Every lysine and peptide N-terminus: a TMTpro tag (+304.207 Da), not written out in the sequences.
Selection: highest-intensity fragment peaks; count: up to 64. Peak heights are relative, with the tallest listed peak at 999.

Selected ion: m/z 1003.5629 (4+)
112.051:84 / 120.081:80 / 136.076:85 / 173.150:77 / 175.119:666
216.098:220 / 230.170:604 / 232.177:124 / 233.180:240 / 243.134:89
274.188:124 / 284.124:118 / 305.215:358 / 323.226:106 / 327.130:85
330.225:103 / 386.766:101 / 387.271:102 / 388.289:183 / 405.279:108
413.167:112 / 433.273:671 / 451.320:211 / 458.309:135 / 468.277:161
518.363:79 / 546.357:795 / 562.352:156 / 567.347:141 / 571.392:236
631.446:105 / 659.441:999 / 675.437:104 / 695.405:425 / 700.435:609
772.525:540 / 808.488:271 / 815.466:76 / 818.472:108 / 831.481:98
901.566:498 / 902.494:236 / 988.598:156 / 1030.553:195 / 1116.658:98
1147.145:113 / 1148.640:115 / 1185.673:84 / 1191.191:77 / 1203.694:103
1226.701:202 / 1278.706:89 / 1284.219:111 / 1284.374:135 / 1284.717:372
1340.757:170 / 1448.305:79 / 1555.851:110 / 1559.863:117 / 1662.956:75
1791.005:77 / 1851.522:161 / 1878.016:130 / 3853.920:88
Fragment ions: [(175.119, "y1 +R"), (274.188, "y2 +V"), (387.271, "y3 +L"), (458.309, "y4 +A"), (571.392, "y5 +L"), (700.435, "y6 +E"), (815.466, "y7 +D"), (902.494, "y8 +S"), (1030.553, "y9 +Q"), (831.481, "y12^2 +AQK"), (1791.005, "y13 +E"), (1878.016, "y14 +S"), (1191.191, "y16^2 +AK"), (1226.701, "y17^2 +A"), (1284.219, "y18^2 +D"), (1340.757, "y19^2 +L"), (1448.305, "y21^2 +SQ"), (1555.851, "y23^2 +SQ"), (433.273, "b1 +Q"), (546.357, "b2 +L"), (659.441, "b3 +L"), (772.525, "b4 +L"), (901.566, "b5 +E"), (988.598, "b6 +S"), (1116.658, "b7 +Q"), (1203.694, "b8 +S"), (1559.863, "b11 +QLD"), (1147.145, "y15-NH3^2"), (1185.673, "b8-H2O"), (405.279, "a1"), (518.363, "a2"), (631.446, "a3"), (216.098, "internal-SQ"), (243.134, "internal-LE"), (305.215, "whole tag")]
What it could be:
1. QLLLESQSQLDAAKSEAQKQSDELALVR, probability 0.99
Modifications: only the fixed ones | Elemental formula: C155[13C]21H299N41[15N]6O57 | Calculated mass: 4010.2470 Da | Protein's organism: Homo sapiens | Residues the ladder does not order: A13-K14, A17-K19

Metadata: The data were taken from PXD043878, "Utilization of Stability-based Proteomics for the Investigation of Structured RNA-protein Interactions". The origin of the sample is Homo sapiens. Experimental condition: strain: LNCaP; material: nuclear lysate. Protease for the digest: trypsin. Tandem mass spectra were obtained on Orbitrap Exploris 480 by means of HCD fragmentation.